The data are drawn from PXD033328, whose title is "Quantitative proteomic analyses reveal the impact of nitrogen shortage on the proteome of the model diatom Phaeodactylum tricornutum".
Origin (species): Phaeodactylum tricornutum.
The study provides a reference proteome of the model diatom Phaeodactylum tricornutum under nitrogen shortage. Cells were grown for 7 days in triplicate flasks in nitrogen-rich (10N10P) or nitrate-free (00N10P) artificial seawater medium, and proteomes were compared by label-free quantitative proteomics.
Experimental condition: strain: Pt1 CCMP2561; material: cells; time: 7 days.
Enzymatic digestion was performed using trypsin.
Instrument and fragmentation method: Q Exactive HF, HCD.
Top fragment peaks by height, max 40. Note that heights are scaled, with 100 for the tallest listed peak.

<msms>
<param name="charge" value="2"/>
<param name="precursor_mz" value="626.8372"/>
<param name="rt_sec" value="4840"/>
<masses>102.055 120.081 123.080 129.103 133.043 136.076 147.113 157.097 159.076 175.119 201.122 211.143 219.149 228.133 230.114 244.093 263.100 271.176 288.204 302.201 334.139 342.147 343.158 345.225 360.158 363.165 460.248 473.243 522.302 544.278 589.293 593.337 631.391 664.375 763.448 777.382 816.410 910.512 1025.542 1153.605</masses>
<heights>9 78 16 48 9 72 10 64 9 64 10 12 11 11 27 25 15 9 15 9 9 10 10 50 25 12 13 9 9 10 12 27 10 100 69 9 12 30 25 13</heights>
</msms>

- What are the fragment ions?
  120.081: imm(F), 129.103: a2, 157.097: b2, 159.076: AS internal, 175.119: y1, 228.133: b3, 230.114: AAS internal, 244.093: GAD internal, 263.100: DF internal, 271.176: y2-NH3, 288.204: y2, 334.139: ADF internal, 343.158: b4, 522.302: y4, 589.293: b6, 593.337: y5, 664.375: y6, 763.448: y7, 910.512: y8, 1025.542: y9, 1153.605: y11

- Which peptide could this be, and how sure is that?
    VGADFVAASFIR - very high, 99%

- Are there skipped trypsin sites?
  Zero.

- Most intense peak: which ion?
  m/z 664.375 is identified as y6, representing the last 6 residues (AASFIR), charge 1+.

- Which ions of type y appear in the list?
  y1, y2, y4, y5, y6, y7, y8, y9 and y11.